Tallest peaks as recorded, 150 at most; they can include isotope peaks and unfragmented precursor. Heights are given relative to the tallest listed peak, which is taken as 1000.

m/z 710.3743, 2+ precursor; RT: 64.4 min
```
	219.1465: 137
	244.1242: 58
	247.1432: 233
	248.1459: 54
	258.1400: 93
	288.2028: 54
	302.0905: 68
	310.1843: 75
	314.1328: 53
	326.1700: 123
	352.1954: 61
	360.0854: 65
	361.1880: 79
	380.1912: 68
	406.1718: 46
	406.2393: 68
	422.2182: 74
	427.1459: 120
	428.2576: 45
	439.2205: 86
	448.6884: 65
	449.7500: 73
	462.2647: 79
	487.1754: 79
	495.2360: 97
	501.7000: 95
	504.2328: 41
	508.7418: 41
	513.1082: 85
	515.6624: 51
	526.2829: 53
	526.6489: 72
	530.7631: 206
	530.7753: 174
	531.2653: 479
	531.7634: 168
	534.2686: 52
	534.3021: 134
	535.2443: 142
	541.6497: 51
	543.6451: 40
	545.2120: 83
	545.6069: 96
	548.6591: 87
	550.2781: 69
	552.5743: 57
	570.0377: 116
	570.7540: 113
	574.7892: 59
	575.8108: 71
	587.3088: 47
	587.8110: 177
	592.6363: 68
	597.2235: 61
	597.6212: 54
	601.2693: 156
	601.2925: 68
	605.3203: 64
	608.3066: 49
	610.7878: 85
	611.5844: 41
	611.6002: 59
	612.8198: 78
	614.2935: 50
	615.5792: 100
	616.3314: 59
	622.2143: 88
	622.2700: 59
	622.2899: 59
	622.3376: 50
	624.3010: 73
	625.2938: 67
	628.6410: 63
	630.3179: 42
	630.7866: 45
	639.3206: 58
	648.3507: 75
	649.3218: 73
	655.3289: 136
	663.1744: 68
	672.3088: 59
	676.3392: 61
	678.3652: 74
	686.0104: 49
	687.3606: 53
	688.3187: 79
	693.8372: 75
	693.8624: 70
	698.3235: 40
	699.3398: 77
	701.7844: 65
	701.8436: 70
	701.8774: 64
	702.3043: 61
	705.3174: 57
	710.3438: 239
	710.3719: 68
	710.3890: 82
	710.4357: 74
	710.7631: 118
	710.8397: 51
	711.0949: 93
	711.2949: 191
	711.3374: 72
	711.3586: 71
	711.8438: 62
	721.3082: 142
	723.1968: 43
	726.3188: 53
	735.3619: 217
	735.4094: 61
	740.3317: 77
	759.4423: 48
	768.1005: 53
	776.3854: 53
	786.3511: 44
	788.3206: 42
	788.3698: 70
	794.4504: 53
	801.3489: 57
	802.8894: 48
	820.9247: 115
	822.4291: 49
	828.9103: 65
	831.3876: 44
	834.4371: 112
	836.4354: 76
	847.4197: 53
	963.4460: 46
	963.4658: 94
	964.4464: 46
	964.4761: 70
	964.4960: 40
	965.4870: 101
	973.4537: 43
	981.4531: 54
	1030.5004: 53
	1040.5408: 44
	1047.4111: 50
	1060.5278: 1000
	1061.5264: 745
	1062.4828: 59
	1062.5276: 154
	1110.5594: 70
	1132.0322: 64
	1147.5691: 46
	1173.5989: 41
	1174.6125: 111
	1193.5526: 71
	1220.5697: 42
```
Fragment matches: 535.2443 y4, 622.2899 y5 +S, 735.3619 y6 +L, 834.4371 y7 +V, 963.4658 y8 +E, 1060.5278 y9 +P, 530.7753 y9 2+, 1173.5989 y10 +I, 587.3088 y10 2+, 247.1432 b2 +FV, 258.1400 y2-NH3, 219.1465 a2, 701.8774 p-NH3 2+, 326.1700 PEV internal, 526.2829 PEVLS internal, 655.3289 PEVLSE internal, 248.1459 b2 13C, 964.4761 y8 13C, 1061.5264 y9 13C, 1062.5276 y9 13C2
Top hit: FVIPEVLSEMQK
Assignment confidence: 99%
Not ruled out: n/a
Modifications: none
Formula: C65H106N14O19S
Error: -9.8 ppm
Matched intensity: 28%
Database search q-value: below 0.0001
Neutral mass: 1418.734 Da
Residues whose order the peaks leave open: F1-V2, E9-K12

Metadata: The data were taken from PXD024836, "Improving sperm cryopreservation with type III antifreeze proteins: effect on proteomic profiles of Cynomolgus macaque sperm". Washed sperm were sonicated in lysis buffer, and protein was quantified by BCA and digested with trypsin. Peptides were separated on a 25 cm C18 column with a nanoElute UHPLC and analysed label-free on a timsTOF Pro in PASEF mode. Recorded for this sample: organism: Macaca fascicularis; material: sperm. Cleavage enzyme: trypsin. Instrument: timsTOF Pro.